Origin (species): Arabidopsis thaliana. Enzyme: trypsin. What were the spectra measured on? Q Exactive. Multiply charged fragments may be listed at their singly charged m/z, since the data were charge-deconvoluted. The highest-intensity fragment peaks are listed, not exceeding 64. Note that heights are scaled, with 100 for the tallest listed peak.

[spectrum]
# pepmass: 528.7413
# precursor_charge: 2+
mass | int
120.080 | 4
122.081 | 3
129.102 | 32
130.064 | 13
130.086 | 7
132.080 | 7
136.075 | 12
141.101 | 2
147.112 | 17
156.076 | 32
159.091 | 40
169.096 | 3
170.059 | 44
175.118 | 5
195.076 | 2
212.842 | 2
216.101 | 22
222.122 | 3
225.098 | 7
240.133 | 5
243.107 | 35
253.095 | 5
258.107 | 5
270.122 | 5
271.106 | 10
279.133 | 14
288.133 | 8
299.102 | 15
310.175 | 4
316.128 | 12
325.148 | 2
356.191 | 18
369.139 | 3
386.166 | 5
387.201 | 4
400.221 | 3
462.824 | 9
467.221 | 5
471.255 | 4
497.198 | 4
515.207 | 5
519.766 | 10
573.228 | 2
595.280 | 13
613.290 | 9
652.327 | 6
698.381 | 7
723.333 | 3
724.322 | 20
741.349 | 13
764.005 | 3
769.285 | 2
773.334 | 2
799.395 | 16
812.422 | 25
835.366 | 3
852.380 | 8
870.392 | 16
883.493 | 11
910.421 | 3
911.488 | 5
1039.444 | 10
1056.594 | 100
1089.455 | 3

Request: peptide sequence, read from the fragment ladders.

Precursor neutral mass is 1055.468 Da (m/z 528.7413, charge state 2+).

From a start of water plus a proton (19.018), the y ions read from the C-terminal end:
y1 156.076: +137.058 = H
y2 243.107: +87.031 = S
y3 356.191: +113.084 = L/I
y5 613.290: +257.099 = possibly A + W, or E + Q
y6 741.349: +128.059 = Q
y7 870.392: +129.043 = E
MH+ exceeds the last y ion by 186.08, corresponding to W

From the N-terminus, the b series, with one proton (1.007) as its origin:
b2 316.128: +315.121 = possibly E + W
b4 573.228: +257.100 = possibly A + W, or E + Q

Across the two ladders, b 573.228 to the complement of y 613.290: 129.04 = E
Across the two ladders, b 573.228 to the complement of y 356.191: 128.06 = Q

Calculated mass 1055.467 Da; matched peptide WEQEQISH. The ladders do not distinguish L from I.

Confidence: 0.99
What each peak is:
y1	156.076
Imm-W	159.091
y2-H2O	225.098
y2	243.107
a2	288.133
b2	316.128
y3	356.191
internal QEQ	386.166
y4-NH3	467.221
internal EQEQ	515.207
b4	573.228
y5-H2O	595.280
y5	613.290
y6-H2O	723.333
y6-NH3	724.322
y6	741.349
y7-H2O	852.380
y7	870.392